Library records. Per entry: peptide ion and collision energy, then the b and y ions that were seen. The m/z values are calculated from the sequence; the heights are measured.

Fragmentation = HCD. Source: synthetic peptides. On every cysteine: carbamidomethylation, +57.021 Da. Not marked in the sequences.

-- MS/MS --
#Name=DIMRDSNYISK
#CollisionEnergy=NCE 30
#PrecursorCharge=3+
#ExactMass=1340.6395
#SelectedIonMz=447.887
<mz>147.1128</mz><i>0.24</i> (y1+);<mz>229.1183</mz><i>0.11</i> (b2+);<mz>234.1448</mz><i>0.53</i> (y2+);<mz>347.2289</mz><i>0.15</i> (y3+);<mz>491.7513</mz><i>0.09</i> (y8++);<mz>510.2922</mz><i>0.07</i> (y4+);<mz>557.2715</mz><i>1.00</i> (y9++);<mz>613.8135</mz><i>0.02</i> (y10++);<mz>624.3351</mz><i>0.01</i> (y5+);<mz>631.2868</mz><i>0.01</i> (b5+);
<mz>711.3672</mz><i>0.01</i> (y6+);<mz>718.3188</mz><i>0.04</i> (b6+);<mz>832.3618</mz><i>0.10</i> (b7+);<mz>995.4251</mz><i>0.01</i> (b8+)

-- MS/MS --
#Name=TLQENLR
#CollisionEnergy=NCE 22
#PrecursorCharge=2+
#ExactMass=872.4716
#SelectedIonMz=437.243
<mz>175.1190</mz><i>0.03</i> (y1+);<mz>215.1390</mz><i>0.30</i> (b2+);<mz>288.2030</mz><i>0.01</i> (y2+);<mz>330.1772</mz><i>0.17</i> (y5++);<mz>343.1976</mz><i>0.03</i> (b3+);<mz>386.7192</mz><i>0.09</i> (y6++);<mz>402.2459</mz><i>0.05</i> (y3+);<mz>472.2402</mz><i>0.01</i> (b4+);<mz>531.2885</mz><i>0.21</i> (y4+);<mz>586.2831</mz><i>0.01</i> (b5+);
<mz>659.3471</mz><i>1.00</i> (y5+);<mz>699.3672</mz><i>0.01</i> (b6+);<mz>772.4312</mz><i>0.02</i> (y6+)

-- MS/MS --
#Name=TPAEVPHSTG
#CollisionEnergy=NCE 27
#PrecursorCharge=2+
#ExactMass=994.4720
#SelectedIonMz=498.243
<mz>177.0870</mz><i>0.02</i> (y2+);<mz>199.1077</mz><i>0.13</i> (b2+);<mz>264.1190</mz><i>0.03</i> (y3+);<mz>270.1448</mz><i>0.05</i> (b3+);<mz>366.6874</mz><i>0.08</i> (b7++);<mz>399.1874</mz><i>0.08</i> (b4+);<mz>399.1931</mz><i>0.08</i> (y8++);<mz>410.2034</mz><i>0.11</i> (b8++);<mz>447.7194</mz><i>0.64</i> (y9++);<mz>460.7273</mz><i>0.03</i> (b9++);
<mz>498.2307</mz><i>1.00</i> (y5+);<mz>595.3086</mz><i>0.01</i> (b6+);<mz>597.2991</mz><i>0.10</i> (y6+);<mz>726.3417</mz><i>0.08</i> (y7+);<mz>732.3675</mz><i>0.04</i> (b7+);<mz>797.3788</mz><i>0.23</i> (y8+);<mz>819.3995</mz><i>0.01</i> (b8+);<mz>894.4316</mz><i>0.05</i> (y9+)

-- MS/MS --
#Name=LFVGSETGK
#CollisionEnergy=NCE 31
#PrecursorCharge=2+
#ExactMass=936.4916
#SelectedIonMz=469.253
<mz>147.1128</mz><i>0.07</i> (y1+);<mz>204.1343</mz><i>0.05</i> (y2+);<mz>261.1598</mz><i>0.44</i> (b2+);<mz>305.1819</mz><i>0.12</i> (y3+);<mz>339.1768</mz><i>0.03</i> (y7++);<mz>360.2282</mz><i>0.01</i> (b3+);<mz>412.7111</mz><i>0.01</i> (y8++);<mz>434.2245</mz><i>0.02</i> (y4+);<mz>521.2566</mz><i>0.06</i> (y5+);<mz>578.2780</mz><i>0.60</i> (y6+);
<mz>677.3464</mz><i>1.00</i> (y7+);<mz>791.3934</mz><i>0.01</i> (b8+);<mz>824.4149</mz><i>0.21</i> (y8+)